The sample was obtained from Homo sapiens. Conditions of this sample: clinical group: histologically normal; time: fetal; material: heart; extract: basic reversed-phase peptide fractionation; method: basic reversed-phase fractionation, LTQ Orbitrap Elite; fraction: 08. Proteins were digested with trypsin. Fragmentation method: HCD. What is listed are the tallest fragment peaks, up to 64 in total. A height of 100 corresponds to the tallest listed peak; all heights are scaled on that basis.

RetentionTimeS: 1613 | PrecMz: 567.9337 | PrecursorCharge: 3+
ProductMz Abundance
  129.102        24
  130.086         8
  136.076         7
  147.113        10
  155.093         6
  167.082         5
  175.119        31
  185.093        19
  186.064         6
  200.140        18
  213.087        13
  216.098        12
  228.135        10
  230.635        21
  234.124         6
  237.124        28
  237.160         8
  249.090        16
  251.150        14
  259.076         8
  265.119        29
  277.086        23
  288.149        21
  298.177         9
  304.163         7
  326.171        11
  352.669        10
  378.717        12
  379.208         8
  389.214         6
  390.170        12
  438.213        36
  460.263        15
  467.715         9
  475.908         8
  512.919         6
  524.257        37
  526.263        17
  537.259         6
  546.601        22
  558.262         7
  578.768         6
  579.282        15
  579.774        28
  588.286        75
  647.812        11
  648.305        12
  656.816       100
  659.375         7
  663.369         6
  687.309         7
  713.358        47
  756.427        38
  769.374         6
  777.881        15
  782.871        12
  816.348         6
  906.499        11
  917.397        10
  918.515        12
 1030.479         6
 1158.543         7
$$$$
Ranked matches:
1. M[+15.9949]ELHQLTEEDRER [near certain]
Mods: oxidation on M1; Calculated mass: 1700.7788 Da; Matched intensity: 66%; Protein match: Nesprin-2 (SYNE2, Q8WXH0); Residues: 1669-1681; Protein's organism: Homo sapiens; Order taken from the database: T7-E8
Annotation:
175.119: y1
213.087: b2-CH4SO
230.635: y3++
249.090: a2
251.150: internal LH
259.076: b2-H2O
277.086: b2
288.149: y4++
304.163: y2
326.171: b3-CH4SO
352.669: y5++
379.208: internal LHQ
390.170: b3
438.213: y10+++
460.263: y3
467.715: y7++
475.908: y11+++
524.257: y8++
546.601: precursor-CH4SO+++
558.262: y4-NH3
579.282: y9-H2O++
579.774: y9-NH3++
588.286: y9++
647.812: y10-H2O++
648.305: y10-NH3++
656.816: y10++
687.309: y5-NH3
713.358: y11++
777.881: y12++
816.348: y6-NH3
917.397: y7-NH3
1030.479: y8-NH3
1158.543: y9-NH3